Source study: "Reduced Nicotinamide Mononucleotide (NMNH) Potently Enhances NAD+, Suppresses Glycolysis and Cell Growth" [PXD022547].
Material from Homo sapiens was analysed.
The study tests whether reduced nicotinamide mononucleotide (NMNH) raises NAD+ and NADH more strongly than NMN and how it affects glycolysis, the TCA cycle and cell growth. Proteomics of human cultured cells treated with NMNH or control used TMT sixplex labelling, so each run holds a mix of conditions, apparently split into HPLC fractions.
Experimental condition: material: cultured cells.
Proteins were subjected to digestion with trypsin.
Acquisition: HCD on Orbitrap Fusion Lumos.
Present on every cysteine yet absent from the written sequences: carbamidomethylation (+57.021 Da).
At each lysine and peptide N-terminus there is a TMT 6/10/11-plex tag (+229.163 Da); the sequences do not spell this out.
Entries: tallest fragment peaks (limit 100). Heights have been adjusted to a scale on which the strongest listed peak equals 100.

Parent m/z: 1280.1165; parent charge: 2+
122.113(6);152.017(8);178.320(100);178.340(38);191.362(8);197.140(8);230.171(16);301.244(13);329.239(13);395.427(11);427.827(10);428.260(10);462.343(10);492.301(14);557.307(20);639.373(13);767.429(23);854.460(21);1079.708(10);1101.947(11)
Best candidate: VYFQSPPGAAGEGPGGADDEGPVR (fairly confident, 90%)
Mods: only the fixed ones
Elemental formula: C109[13C]4H168N29[15N]O38
Calculated mass: 2558.2240 Da
Error: -2.2 ppm
Explained intensity: 40%
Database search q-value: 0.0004
Taxon: Homo sapiens
Precursor neutral mass: 2558.218 Da
Residues the ladder does not order: P6-D19, G21-R24
Peak assignments: 230.171: whole tag, 301.244: a1, 329.239: b1, 428.260: y4, 492.301: b2, 557.307: y5, 639.373: b3, 767.429: b4, 854.460: b5